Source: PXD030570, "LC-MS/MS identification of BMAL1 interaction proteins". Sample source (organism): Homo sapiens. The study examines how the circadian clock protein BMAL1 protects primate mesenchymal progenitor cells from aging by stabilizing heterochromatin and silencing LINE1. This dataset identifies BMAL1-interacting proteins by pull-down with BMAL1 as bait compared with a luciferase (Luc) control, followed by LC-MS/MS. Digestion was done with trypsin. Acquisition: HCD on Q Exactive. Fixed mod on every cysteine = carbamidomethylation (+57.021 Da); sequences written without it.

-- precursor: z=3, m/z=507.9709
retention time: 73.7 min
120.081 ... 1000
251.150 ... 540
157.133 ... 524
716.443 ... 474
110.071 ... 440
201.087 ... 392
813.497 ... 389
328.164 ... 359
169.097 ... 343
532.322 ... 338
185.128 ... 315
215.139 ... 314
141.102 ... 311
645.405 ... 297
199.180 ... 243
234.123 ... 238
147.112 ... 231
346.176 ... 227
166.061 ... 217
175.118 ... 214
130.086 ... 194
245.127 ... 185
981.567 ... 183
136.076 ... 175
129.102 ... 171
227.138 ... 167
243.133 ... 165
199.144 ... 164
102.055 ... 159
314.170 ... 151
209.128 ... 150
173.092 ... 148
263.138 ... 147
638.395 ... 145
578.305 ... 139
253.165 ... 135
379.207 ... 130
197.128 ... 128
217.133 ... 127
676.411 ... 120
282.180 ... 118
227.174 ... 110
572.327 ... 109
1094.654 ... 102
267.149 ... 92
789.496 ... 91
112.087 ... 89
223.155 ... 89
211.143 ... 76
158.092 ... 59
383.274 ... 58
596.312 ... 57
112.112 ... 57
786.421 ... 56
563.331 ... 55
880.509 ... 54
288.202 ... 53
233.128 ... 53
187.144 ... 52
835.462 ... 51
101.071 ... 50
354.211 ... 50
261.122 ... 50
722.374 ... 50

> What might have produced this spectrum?
IHPFTIPAIIRPF
Estimated probability: 99%

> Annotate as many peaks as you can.
imm F at 120.08 | b2 at 251.15 | y6 at 716.44 | imm H at 110.07 | y7 at 813.50 | int PFT-H2O at 328.16 | y4 at 532.32 | y5 at 645.41 | int PFT at 346.18 | y2-H2O at 245.13 | y2 at 263.14 | b5-H2O at 578.31 | int IPA at 282.18 | imm R-NH3 at 112.09 | a2 at 223.16 | int IIR at 383.27 | b5 at 596.31

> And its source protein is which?
FAST kinase domain-containing protein 1, mitochondrial (FASTKD1, Q53R41), residues 568 to 580.

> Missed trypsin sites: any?
None.